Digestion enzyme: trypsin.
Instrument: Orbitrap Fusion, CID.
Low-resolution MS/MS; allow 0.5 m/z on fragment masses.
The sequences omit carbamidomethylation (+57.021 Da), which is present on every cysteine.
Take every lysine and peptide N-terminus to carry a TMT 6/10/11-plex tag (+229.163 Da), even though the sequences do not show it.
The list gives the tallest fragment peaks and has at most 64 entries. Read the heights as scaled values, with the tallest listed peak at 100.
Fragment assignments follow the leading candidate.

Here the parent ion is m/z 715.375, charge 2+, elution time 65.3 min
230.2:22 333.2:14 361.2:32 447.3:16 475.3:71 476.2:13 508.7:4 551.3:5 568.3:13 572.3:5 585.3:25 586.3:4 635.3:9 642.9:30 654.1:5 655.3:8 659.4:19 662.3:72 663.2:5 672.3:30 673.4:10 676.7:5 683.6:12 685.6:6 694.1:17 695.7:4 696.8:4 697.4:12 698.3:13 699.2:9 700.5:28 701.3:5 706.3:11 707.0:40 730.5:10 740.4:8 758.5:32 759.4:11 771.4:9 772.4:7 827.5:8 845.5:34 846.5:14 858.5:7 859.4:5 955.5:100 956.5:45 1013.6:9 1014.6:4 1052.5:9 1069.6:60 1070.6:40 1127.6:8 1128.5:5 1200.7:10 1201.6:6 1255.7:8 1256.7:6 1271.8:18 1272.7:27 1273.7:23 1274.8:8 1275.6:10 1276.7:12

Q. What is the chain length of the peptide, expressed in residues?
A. The peptide has 11 residues.

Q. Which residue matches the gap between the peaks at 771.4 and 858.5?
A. Spacing 87.1 -> serine (S), residue mass 87.0.

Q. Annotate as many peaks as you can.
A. 585.3 y5+; 672.3 y6+; 771.4 y7+; 858.5 y8+; 955.5 y9+; 1069.6 y10+; 361.2 b1+; 475.3 b2+; 572.3 b3+; 659.4 b4+; 758.5 b5+; 845.5 b6+; 1013.6 b8+; 1127.6 b9+; 1255.7 b10+; 568.3 y5-NH3+; 655.3 y6-NH3+; 1052.5 y10-NH3+; 740.4 b5-H2O+; 827.5 b6-H2O+; 333.2 a1+; 447.3 a2+; 706.3 parent-H2O++; 476.2 b2+ 13C; 586.3 y5+ 13C; 673.4 y6+ 13C; 759.4 b5+ 13C; 846.5 b6+ 13C; 956.5 y9+ 13C; 1014.6 b8+ 13C; 1070.6 y10+ 13C; 1128.5 b9+ 13C; 1256.7 b10+ 13C

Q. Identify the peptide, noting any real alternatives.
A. MNPSVSPANQR (99%)

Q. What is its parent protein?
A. Cyclic AMP-dependent transcription factor ATF-6 alpha (ATF6, P18850), residues 405 to 415.

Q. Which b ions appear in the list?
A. b1, b2, b3, b4, b5, b6, b8, b9 and b10.